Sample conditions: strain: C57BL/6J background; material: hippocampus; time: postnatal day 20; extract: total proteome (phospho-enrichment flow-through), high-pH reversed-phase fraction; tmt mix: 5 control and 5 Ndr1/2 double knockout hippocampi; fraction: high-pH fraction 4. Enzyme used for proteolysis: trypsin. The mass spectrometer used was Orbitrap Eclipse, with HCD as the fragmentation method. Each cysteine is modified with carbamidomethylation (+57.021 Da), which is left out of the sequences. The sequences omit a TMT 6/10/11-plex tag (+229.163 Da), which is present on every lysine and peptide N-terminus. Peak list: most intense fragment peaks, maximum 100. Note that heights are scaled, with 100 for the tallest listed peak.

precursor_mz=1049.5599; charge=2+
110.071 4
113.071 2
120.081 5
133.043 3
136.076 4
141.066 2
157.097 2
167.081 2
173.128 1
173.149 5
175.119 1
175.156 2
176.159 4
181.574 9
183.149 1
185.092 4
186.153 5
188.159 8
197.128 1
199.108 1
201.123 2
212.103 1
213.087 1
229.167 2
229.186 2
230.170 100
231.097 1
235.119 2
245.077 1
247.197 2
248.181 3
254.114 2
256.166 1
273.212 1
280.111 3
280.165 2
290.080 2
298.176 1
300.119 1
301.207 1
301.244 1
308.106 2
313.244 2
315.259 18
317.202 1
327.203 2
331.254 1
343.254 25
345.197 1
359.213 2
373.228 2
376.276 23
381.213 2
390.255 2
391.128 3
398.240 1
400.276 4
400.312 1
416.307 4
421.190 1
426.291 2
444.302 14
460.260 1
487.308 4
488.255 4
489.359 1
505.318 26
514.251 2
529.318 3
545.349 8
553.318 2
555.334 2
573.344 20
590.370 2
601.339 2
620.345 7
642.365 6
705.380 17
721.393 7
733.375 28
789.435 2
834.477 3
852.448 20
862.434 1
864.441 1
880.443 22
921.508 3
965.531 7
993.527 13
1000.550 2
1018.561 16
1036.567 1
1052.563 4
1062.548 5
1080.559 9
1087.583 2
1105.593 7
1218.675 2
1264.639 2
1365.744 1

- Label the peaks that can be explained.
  [(376.276, "y1 +K"), (505.318, "y2 +E"), (620.345, "y3 +D"), (721.393, "y4 +T"), (834.477, "y5 +L"), (921.508, "y6 +S"), (1018.561, "y7 +P"), (1105.593, "y8 +S"), (1218.675, "y9 +L"), (1365.744, "y10 +F"), (343.254, "b1 +L"), (444.302, "b2 +T"), (573.344, "b3 +E"), (733.375, "b4 +C"), (880.443, "b5 +F"), (993.527, "b6 +L"), (1080.559, "b7 +S"), (1264.639, "b9 +PS"), (487.308, "y2-H2O"), (1000.550, "y7-H2O"), (1087.583, "y8-H2O"), (426.291, "b2-H2O"), (555.334, "b3-H2O"), (862.434, "b5-H2O"), (1062.548, "b7-H2O"), (315.259, "a1"), (416.307, "a2"), (545.349, "a3"), (705.380, "a4"), (852.448, "a5"), (965.531, "a6"), (1052.563, "a7"), (157.097, "int SP-CO"), (167.081, "int SP-H2O"), (173.128, "int LS-CO"), (185.092, "int SP"), (201.123, "int LS"), (213.087, "int TE-H2O"), (231.097, "int TE"), (245.077, "int DE"), (280.111, "int CF-CO"), (280.165, "int LSP-H2O"), (290.080, "int EC"), (298.176, "int LSP"), (308.106, "int CF"), (391.128, "int TEC"), (421.190, "int CFL"), (514.251, "int PSLTD"), (120.081, "imm. F"), (133.043, "imm. C(cam)"), (230.170, "cleaved tag")]

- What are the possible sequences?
  LTECFLSPSLTDEK (99%)

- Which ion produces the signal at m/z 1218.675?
  You are looking at y9 at m/z 1218.675, which corresponds to the last 9 residues (LSPSLTDEK), charge 1+.